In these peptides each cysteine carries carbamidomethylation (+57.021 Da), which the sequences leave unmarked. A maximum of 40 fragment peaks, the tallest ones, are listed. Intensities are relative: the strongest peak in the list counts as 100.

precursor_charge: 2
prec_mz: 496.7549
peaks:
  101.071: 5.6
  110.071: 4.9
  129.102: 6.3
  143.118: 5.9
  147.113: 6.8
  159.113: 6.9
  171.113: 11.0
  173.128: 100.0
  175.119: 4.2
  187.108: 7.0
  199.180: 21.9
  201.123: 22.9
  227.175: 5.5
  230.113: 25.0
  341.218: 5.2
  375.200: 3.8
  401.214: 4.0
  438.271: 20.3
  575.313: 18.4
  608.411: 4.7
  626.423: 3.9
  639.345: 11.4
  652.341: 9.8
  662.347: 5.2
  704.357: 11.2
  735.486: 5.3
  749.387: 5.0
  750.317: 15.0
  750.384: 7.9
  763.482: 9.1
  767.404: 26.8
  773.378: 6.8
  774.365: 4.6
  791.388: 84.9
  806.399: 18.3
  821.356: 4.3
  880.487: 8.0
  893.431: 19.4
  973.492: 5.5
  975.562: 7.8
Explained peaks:
175.119  y1
575.313  y5
662.347  y6
806.399  y8
893.431  y9
187.108  b2
159.113  a2
Top hit: VSGSSALESR (secure, 99%)
Modifications: none | Formula: C39H69N13O17 | Precursor mass error: +1.8 ppm | Explained intensity: 14% | Bonds covered: 5 of 9 | Observed mass: 991.495 Da | Residues the ladder does not order: G3-S4, A6-S9

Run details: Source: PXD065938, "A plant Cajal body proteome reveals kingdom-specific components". Source species: Nicotiana benthamiana. The proteins had been digested by trypsin. The peak lists were processed by MaxQuant, which moves fragments of known charge to their 1+ m/z.